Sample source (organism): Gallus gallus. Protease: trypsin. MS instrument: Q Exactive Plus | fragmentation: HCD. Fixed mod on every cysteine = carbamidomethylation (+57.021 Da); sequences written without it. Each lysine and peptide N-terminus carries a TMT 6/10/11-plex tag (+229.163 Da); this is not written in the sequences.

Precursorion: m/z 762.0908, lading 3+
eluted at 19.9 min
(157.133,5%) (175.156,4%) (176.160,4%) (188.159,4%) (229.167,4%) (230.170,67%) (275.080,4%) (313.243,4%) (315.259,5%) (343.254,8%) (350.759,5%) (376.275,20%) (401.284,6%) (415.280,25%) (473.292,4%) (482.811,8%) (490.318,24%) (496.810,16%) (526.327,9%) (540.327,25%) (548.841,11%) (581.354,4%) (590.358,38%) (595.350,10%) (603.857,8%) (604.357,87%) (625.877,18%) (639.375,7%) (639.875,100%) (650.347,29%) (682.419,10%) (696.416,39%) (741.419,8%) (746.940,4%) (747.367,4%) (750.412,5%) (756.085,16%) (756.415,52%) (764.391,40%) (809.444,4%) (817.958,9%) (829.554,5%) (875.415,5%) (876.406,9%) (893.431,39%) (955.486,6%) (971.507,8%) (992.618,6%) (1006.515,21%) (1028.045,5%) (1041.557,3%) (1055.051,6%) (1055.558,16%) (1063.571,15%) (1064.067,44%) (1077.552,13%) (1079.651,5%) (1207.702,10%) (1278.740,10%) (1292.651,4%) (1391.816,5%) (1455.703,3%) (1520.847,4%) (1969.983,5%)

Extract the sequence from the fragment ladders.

The 3+ precursor ion, m/z 762.0908, has neutral mass 2283.251 Da.

y series, read from the C-terminus, starting from water plus a proton (19.018):
y1 376.275: +357.257 = K(+229.16)
y2 490.318: +114.043 = N
y3 650.347: +160.029 = C(+57.02)
y4 764.391: +114.044 = N
y5 893.431: +129.040 = E
y6 1006.515: +113.084 = L/I
y7 1077.552: +71.037 = A
y9 1292.651: +215.099 = a mass that would fit N + T, or Q + S
y10 1455.703: +163.052 = Y
Remainder from the last y ion to MH+: 828.55 = residues not identified by this step

b ions in order from the N-terminus, measured from a proton (1.007):
b1 343.254: +342.247 = L/I with the terminal +229.16
b3 829.554: +486.300 = a mass that would fit E + K(+229.16)
b4 992.618: +163.064 = Y
b5 1079.651: +87.033 = S
b6 1207.702: +128.051 = Q
b7 1278.740: +71.038 = A
b8 1391.816: +113.076 = L/I

These steps get as far as L[gap 486.300]YSQALENCNK, leaving the gaps open. Each L may be isoleucine.

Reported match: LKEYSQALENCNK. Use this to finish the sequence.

K[TMT6plex]E accounts for the 486.300 gap (calc. 486.300).
Peptide mass: 2283.250 Da (calculated).

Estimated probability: 99%
Labelled peaks:
230.17	tag ion
275.08	internal NC
315.26	a1
343.25	b1
350.76	b2^2
376.28	y1
415.28	b3^2
473.29	y2-NH3
490.32	y2
496.81	b4^2
540.33	b5^2
595.35	b6-H2O^2
604.36	b6^2
639.88	b7^2
650.35	y3
696.42	b8^2
747.37	y4-NH3
756.09	p-H2O^3
756.42	p-NH3^3
764.39	y4
809.44	b10-NH3^2
817.96	b10^2
829.55	b3
875.42	y5-H2O
876.41	y5-NH3
893.43	y5
971.51	y12^2
992.62	b4
1006.52	y6
1077.55	y7
1079.65	b5
1207.70	b6
1278.74	b7
1292.65	y9
1391.82	b8
1455.70	y10